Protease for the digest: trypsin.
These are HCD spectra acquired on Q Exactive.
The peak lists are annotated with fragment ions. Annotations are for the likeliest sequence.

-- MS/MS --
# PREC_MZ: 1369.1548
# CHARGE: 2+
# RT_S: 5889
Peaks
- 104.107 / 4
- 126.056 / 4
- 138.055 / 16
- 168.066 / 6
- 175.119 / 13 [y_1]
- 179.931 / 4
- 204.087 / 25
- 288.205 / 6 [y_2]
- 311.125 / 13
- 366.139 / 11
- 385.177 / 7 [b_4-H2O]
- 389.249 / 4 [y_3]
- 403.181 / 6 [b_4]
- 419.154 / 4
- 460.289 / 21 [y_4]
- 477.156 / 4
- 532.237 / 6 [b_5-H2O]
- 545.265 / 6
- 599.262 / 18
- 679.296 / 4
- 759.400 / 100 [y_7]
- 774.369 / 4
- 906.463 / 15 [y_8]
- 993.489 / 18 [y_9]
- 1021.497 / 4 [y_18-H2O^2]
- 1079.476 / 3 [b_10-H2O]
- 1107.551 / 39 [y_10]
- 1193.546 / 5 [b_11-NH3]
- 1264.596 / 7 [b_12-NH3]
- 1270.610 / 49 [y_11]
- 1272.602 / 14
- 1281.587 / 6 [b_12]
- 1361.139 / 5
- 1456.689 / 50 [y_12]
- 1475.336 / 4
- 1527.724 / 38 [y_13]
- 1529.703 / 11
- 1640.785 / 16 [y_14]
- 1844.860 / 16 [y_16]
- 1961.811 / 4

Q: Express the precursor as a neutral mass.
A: A neutral mass of 2736.295 Da follows from (m/z − 1.00728) × 2.

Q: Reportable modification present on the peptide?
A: Nope.

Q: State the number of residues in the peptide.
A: Residues: 24.

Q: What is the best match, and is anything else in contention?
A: SDISFQNTGFLAWYNSFPSDATLR [0.99]

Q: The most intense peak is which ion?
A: m/z: 759.400 | Ion: y_7 | Description: the last 7 residues (PSDATLR), charge 1+

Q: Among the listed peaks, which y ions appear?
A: y1, y2, y3, y4, y7, y8, y9, y10, y11, y12, y13, y14 and y16.